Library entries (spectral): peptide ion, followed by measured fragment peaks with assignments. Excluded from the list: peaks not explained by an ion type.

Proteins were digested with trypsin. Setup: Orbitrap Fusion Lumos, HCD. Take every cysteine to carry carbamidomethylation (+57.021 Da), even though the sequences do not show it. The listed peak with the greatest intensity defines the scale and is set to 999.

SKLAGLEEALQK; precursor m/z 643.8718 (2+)
129.103,816 = y1-H2O
130.087,76 = y1-NH3
147.114,179 = y1
157.134,115 = internal-LA-CO
185.129,102 = internal-LA
198.125,100 = b2-H2O
216.135,650 = b2
258.146,103 = y2-NH3
275.172,125 = y2
311.209,249 = b3-H2O
329.220,322 = b3
400.257,235 = b4
459.294,121 = y4
570.365,69 = b6
588.339,83 = y5
600.355,116 = y11^2
634.868,74 = p-H2O^2
717.381,175 = y6
830.466,101 = y7
887.487,743 = y8
899.492,92 = b9
958.524,999 = y9
1012.572,143 = b10
1071.609,998 = y10
P(correct): 99%